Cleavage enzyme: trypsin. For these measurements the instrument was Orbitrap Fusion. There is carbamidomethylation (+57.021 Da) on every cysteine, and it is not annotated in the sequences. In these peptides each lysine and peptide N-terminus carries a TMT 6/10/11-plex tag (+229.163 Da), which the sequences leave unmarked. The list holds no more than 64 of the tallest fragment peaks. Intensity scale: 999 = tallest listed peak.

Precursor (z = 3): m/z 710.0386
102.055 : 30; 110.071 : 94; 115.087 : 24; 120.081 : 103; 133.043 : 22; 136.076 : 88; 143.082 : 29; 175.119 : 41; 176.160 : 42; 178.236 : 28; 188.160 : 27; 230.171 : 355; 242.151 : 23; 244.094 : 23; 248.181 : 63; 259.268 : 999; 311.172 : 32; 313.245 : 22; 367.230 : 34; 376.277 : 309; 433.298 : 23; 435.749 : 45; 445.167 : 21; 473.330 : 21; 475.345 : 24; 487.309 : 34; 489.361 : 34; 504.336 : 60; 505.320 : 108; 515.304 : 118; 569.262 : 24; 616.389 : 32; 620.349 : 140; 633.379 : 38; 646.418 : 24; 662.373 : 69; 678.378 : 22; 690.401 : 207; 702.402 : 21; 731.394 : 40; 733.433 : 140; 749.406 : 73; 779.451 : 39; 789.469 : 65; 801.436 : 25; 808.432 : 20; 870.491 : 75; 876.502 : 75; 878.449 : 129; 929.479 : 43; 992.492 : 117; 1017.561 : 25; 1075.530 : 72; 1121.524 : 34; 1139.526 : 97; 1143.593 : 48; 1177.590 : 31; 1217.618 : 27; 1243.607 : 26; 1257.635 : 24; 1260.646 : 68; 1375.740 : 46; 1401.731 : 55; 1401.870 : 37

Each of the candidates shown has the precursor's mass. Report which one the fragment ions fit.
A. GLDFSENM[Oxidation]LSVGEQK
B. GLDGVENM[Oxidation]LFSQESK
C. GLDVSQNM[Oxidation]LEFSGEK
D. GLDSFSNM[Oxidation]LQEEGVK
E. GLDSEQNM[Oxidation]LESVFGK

Which one? A, GLDFSENM[Oxidation]LSVGEQK. Counting the matched b and y ions gives 12 for A, 2 for B, 3 for C, 4 for D and 3 for E.

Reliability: 0.99
Matched peaks: Imm-E at 102.055 | Imm-F at 120.081 | whole tag at 230.171 | y(1) at 376.277 | a(3) at 487.309 | y(2) at 504.336 | b(3) at 515.304 | y(3) at 633.379 | b(4) at 662.373 | y(4) at 690.401 | b(5)-H2O at 731.394 | b(5) at 749.406 | y(5) at 789.469 | y(6) at 876.502 | b(6) at 878.449 | b(7) at 992.492 | b(8)-CH4SO at 1075.530 | b(8)-H2O at 1121.524 | b(8) at 1139.526